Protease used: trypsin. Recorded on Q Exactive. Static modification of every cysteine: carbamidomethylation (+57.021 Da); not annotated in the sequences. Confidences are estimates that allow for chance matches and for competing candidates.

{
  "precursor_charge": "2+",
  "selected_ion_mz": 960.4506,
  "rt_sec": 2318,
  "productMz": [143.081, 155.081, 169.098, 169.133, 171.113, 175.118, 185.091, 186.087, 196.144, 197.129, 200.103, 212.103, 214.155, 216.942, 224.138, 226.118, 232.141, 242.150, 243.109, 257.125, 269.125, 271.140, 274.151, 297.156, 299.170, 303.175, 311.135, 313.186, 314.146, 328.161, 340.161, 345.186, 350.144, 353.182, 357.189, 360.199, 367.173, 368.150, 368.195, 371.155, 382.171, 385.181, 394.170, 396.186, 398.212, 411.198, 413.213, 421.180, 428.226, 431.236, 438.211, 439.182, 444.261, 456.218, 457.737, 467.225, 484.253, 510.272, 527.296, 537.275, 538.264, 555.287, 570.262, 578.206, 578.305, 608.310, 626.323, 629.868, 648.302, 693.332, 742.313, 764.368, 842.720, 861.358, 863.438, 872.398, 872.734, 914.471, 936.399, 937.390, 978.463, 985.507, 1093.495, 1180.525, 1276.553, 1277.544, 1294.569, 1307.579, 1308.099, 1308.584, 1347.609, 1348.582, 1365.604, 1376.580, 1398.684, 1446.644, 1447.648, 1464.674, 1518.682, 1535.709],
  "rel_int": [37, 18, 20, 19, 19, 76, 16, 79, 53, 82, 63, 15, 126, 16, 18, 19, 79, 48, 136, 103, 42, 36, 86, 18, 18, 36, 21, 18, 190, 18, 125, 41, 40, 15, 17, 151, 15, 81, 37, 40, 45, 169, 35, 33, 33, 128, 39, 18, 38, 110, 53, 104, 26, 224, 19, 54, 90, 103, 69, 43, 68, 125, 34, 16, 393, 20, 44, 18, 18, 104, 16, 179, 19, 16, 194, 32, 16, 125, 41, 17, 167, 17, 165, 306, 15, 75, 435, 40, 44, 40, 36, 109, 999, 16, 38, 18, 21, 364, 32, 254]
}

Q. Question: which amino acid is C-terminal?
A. Arginine, symbol R.

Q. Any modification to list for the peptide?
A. Nope.

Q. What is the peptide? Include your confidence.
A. {"AAGGQAVANSDDVADFAGAGR": "secure"}

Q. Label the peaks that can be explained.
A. 1365.60 (y14); 1294.57 (y13); 578.31 (y6); 1464.67 (y15); 1180.53 (y12); 1535.71 (y16); 456.22 (b6); 863.44 (y9); 314.15 (internal AGGQ); 764.37 (y8); 385.18 (b5); 978.46 (y10); 1093.50 (y11); 360.20 (y4); 243.11 (internal GGQ); 555.29 (b7); 431.24 (y5); 1348.58 (y14-17); 693.33 (y7); 257.13 (b4); 186.09 (internal GQ); 232.14 (y2); 175.12 (y1); 1277.54 (y13-17); 527.30 (a7); 538.26 (b7-17); 200.10 (b3); 438.21 (b6-18); 242.15 (internal AVA); 626.32 (b8); 537.28 (b7-18); 428.23 (a6); 143.08 (b2); 303.18 (y3); 1518.68 (y16-17); 1447.65 (y15-17); 608.31 (b8-18); 171.11 (internal AV); 299.17 (internal QAV); 357.19 (a5); 367.17 (b5-18); 1276.55 (y13-18)